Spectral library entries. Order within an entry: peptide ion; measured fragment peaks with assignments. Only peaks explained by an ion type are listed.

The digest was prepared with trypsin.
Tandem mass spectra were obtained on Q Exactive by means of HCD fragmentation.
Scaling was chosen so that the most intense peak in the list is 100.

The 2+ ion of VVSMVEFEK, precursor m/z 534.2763
869.409,100 y7|423.225,53 y3|318.149,52 internal-VSM|199.144,47 b2|552.267,36 y4|258.145,34 y2-H2O
651.332,29 y5|276.156,14 y2|286.175,12 b3|782.373,12 y6|851.397,10 y7-H2O|376.184,9 internal-VEF
360.157,8 internal-MVE|268.166,7 b3-H2O|300.137,6 internal-VSM-H2O
Probability correct: 99%

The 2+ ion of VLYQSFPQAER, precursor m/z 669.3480
834.412,100 y7|600.310,82 y5|185.165,53 a2|1125.531,40 y9|962.470,40 y8|213.160,33 b2
747.380,26 y6|945.448,26 y8-NH3|292.129,23 internal-YQ|226.119,22 internal-PQ|583.285,19 y5-NH3|297.157,11 internal-PQA
361.151,9 internal-YQS-H2O|426.199,8 internal-PQAE|375.200,8 y3|300.660,8 y5^2|944.457,7 y8-H2O|472.733,7 y8-H2O^2
503.257,7 y4|249.160,7 internal-LY-CO|1108.514,6 y9-NH3|379.162,5 internal-YQS|816.395,4 y7-H2O|304.162,4 y2
277.154,4 internal-LY|1238.631,4 y10|730.351,2 y6-NH3|358.170,2 y3-NH3|198.124,2 internal-PQ-CO|235.108,2 internal-SF
Probability correct: 99%

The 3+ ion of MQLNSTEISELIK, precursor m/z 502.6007
260.107,100 b2|330.167,97 internal-EIS|589.356,95 y5|702.438,56 y6|373.192,44 b3|260.197,41 y2
312.155,34 internal-EIS-H2O|831.482,30 y7|443.249,28 internal-ISEL|373.282,25 y3|675.315,10 b6|487.235,9 b4
243.080,9 b2-NH3|813.471,8 y7-H2O
Probability correct: 99%

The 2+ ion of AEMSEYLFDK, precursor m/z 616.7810
201.087,100 b2|409.210,78 y3|380.147,58 internal-SEY|262.139,54 y2|901.423,51 y7|522.292,40 y4
685.355,37 y5|1032.486,15 y8|814.401,15 y6|348.121,14 internal-EMS|330.113,10 internal-EMS-H2O
Probability correct: 99%

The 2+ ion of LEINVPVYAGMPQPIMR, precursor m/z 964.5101
1359.693,100 y12|243.134,28 b2|741.408,21 y6|1163.570,19 y10|929.469,16 y8|215.140,13 a2
327.205,11 internal-INV|1000.506,11 y9|456.247,10 internal-EINV|499.269,6 y4-NH3|516.298,5 y4|357.179,5 internal-EIN
339.167,4 internal-EIN-H2O|470.265,4 b4|1262.633,4 y11|724.374,4 y6-NH3|1342.667,4 y12-NH3
Probability correct: 98%